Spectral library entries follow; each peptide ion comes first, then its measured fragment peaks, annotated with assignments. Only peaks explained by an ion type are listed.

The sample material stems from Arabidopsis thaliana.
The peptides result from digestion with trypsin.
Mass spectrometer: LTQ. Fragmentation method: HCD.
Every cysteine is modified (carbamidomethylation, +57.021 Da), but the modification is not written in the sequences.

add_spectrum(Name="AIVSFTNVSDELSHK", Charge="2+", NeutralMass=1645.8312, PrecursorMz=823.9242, peaks=[(120.081,3413,"imm F"),(129.102,3342,"y1-H2O"),(130.086,1315,"y1-NH3"),(147.112,1972,"y1"),(157.133,8402,"a2"),(185.128,9999,"b2"),(187.107,2066,"internal VS"),(256.202,1334,"a3"),(284.198,2961,"b3"),(353.218,1678,"b4-H2O"),(371.204,1653,"y3"),(484.288,1066,"y4"),(565.278,941,"y10 2+"),(613.325,2186,"y5"),(682.323,1060,"y12 2+"),(731.853,1138,"y13 2+"),(815.388,5663,"y7"),(914.453,2262,"y8"),(1028.501,3547,"y9"),(1129.555,5991,"y10"),(1259.595,1189,"b12-NH3"),(1276.610,2403,"y11"),(1363.649,5361,"b13"),(1462.704,1799,"y13")])
Posterior probability: 99%

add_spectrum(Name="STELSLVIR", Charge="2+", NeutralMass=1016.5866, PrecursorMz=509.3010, peaks=[(171.075,4956,"b2-H2O"),(175.118,9133,"y1"),(189.086,3015,"b2"),(300.117,3690,"b3-H2O"),(587.384,9999,"y5"),(700.472,6021,"y6"),(829.512,7141,"y7")])
Posterior probability: 98%